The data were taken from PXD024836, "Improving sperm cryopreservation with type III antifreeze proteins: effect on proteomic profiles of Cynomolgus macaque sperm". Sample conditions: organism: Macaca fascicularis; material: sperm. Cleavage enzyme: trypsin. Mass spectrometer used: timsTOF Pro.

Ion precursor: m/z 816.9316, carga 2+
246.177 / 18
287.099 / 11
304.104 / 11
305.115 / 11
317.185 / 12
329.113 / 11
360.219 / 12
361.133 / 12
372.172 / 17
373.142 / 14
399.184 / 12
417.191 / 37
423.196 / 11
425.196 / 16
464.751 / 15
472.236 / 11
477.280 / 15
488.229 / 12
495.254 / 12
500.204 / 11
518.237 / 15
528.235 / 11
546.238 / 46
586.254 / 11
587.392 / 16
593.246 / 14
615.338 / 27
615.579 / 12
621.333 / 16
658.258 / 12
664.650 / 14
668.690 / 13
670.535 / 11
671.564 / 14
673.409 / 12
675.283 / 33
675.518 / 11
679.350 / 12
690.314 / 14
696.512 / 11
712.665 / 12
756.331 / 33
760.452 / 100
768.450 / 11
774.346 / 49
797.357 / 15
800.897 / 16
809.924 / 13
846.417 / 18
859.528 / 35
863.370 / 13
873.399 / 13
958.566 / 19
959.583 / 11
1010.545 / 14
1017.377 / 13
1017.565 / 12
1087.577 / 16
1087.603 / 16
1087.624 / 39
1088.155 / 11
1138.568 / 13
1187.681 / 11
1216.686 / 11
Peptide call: STDLEEVVSSILNVK
Confidence: 0.99
Modifications: none
Formula: C70H121N17O27
Calculated monoisotopic mass: 1631.8618 Da
Precursor error: -8.0 ppm
Cleavages seen: 8 of 14
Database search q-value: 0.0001
Peak assignments: 246.18 -> y2, 360.22 -> y3, 673.41 -> y6, 760.45 -> y7, 859.53 -> y8, 1087.62 -> y10, 1216.69 -> y11, 417.19 -> b4, 546.24 -> b5, 675.28 -> b6, 774.35 -> b7, 873.40 -> b8, 399.18 -> b4-H2O, 528.24 -> b5-H2O, 756.33 -> b7-H2O, 372.17 -> internal LEE